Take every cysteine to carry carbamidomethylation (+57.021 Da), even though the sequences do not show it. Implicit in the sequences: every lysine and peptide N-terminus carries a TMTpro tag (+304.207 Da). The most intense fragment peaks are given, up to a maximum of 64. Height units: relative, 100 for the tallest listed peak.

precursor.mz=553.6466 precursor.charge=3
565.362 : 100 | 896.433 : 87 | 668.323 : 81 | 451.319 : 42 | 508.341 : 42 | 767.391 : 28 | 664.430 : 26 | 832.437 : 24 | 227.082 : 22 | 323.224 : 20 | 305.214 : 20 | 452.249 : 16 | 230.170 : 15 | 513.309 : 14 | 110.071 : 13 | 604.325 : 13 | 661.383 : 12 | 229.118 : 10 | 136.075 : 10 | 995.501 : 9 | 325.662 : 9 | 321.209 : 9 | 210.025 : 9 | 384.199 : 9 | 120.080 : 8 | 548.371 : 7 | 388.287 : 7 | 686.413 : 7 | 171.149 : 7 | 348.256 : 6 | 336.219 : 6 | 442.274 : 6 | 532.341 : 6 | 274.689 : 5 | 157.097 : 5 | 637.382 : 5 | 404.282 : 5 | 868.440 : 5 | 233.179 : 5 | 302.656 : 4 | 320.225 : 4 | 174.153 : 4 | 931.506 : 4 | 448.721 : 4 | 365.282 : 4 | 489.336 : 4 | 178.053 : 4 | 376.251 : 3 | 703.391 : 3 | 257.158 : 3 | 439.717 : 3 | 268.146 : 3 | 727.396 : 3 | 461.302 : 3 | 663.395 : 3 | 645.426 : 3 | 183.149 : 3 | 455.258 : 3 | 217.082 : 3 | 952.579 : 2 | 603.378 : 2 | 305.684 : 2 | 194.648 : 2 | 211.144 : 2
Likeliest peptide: M(ox)TDVEVVGGK [confident, 99%]
Chemical formula: C59[13C]14H125N13[15N]4O23S | Matched intensity: 64% | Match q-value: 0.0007 | Neutral mass: 1657.918 Da | Order taken from the database: T2-D3
Fragment ions:
| m/z | ion |
|---|---|
| 565.362 | y3 |
| 896.433 | b5 |
| 668.323 | b3 |
| 451.319 | y1 |
| 508.341 | y2 |
| 767.391 | b4 |
| 664.430 | y4 |
| 832.437 | b5-CH4SO |
| 305.214 | tag ion |
| 452.249 | b1 |
| 604.325 | b3-CH4SO |
| 229.118 | internal VE |
| 995.501 | b6 |
| 157.097 | internal VG |
| 868.440 | a5 |
| 931.506 | b6-CH4SO |
| 703.391 | b4-CH4SO |
| 217.082 | internal TD |

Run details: Enzymatic digestion was performed using trypsin. These spectra were measured on Orbitrap Exploris 480. Multiply charged fragments may be listed at their singly charged m/z, since the data were charge-deconvoluted.